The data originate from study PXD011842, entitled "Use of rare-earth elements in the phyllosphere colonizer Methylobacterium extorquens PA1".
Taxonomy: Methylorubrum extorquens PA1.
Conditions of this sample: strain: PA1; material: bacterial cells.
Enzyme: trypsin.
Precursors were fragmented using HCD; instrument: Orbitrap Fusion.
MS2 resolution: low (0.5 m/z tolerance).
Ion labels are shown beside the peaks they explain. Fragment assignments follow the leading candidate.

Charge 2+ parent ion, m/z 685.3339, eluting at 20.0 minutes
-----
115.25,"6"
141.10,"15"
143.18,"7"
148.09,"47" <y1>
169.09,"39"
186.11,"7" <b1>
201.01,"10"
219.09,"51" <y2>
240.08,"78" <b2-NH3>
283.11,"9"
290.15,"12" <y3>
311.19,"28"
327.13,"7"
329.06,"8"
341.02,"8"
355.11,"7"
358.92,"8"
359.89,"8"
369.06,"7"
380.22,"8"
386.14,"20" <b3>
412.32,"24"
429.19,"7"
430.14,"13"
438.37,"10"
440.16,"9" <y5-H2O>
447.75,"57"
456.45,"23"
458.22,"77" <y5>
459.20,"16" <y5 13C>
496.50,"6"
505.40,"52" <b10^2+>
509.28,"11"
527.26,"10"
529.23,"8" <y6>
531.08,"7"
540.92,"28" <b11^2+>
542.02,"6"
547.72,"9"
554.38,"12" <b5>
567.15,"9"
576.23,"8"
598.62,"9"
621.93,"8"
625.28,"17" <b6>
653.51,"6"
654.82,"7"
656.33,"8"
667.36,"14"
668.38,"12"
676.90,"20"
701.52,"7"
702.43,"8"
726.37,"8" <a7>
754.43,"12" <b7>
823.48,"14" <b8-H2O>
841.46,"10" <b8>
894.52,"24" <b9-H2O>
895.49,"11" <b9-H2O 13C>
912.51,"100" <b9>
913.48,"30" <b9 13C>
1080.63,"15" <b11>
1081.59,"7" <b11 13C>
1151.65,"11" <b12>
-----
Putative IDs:
1. (cam)-KAEPAAESAPAAAE - 0.85
PTMs: carbamidomethylation on the N-terminus
Elemental formula: C57H92N16O23
Error: +0.8 ppm
Bonds covered: 11 of 13
Protein: Large ribosomal subunit protein bL21 (rplU, A9VYM8)